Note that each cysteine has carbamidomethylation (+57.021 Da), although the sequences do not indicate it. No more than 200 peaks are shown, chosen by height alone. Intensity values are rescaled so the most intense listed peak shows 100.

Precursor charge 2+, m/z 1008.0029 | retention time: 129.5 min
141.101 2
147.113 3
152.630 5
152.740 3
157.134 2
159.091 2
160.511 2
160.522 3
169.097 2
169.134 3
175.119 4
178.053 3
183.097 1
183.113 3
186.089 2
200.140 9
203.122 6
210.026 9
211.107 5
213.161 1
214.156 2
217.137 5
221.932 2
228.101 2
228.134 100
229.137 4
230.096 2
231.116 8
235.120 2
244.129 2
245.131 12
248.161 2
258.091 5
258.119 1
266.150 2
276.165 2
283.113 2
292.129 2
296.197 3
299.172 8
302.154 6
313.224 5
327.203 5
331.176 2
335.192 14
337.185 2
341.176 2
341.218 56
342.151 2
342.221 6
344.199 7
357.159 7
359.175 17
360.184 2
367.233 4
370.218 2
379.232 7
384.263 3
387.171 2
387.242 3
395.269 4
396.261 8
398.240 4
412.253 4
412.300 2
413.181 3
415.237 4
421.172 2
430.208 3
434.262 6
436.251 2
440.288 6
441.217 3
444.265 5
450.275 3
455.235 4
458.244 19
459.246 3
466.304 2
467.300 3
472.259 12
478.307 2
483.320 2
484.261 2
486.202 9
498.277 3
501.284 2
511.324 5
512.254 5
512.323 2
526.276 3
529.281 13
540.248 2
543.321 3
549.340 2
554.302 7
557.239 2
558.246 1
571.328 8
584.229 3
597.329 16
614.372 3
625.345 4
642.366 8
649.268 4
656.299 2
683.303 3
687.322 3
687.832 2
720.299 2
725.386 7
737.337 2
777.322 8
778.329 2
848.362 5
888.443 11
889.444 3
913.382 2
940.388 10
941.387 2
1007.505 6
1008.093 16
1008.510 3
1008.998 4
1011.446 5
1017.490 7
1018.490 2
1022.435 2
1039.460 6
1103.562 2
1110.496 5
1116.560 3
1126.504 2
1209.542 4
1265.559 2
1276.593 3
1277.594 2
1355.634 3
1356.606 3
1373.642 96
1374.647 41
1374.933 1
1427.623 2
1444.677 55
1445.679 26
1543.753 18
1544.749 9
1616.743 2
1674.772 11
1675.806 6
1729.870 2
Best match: LNIMVAPCVEYQYVSTK
Probability correct: 0.99
Modifications: only the fixed ones
Elemental formula: C90H143N21O27S2
Calculated mass: 2013.9904 Da
Explained intensity: 70%
Bonds covered: 15 of 16
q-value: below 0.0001
From protein: SET domain-containing protein (LtaPh_2200400, A0A640KHD7)
Location: 9-25
Measured neutral mass: 2013.991 Da
Peak identities: 147.113: y1; 248.161: y2; 335.192: y3; 434.262: y4; 597.329: y5; 725.386: y6; 888.443: y7; 1017.490: y8; 1116.560: y9; 1276.593: y10; 1373.642: y11; 687.322: y11^2; 1444.677: y12; 1543.753: y13; 1674.772: y14; 228.134: b2; 341.218: b3; 472.259: b4; 571.328: b5; 642.366: b6; 1355.634: y11-H2O; 1356.606: y11-NH3; 211.107: b2-NH3; 455.235: b4-NH3; 554.302: b5-NH3; 625.345: b6-NH3; 200.140: a2; 313.224: a3; 444.265: a4; 614.372: a6; 141.101: AP-CO internal; 169.097: AP internal; 203.122: MV-CO internal; 217.137: IM-CO internal; 230.096: PC-CO internal; 231.116: MV internal; 245.131: IM internal; 258.091: PC internal; 292.129: YQ internal; 302.154: MVA internal; 344.199: IMV internal; 357.159: PCV internal; 359.175: NIM internal; 415.237: IMVA internal; 421.172: EYQ internal; 458.244: NIMV internal; 486.202: PCVE internal; 649.268: PCVEY internal; 777.322: PCVEYQ internal; 229.137: b2 iso1; 342.221: b3 iso1; 459.246: NIMV internal iso1; 778.329: PCVEYQ internal iso1; 889.444: y7 iso1; 1018.490: y8 iso1; 1277.594: y10 iso1; 1374.647: y11 iso1; 1445.679: y12 iso1; 1544.749: y13 iso1

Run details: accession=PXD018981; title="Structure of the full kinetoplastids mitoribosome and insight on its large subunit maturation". The study's record names Leishmania tarentolae and Trypanosoma cruzi cruzi. Proteolysis was carried out with trypsin. Instrument used: Q Exactive. Fragmentation used: HCD.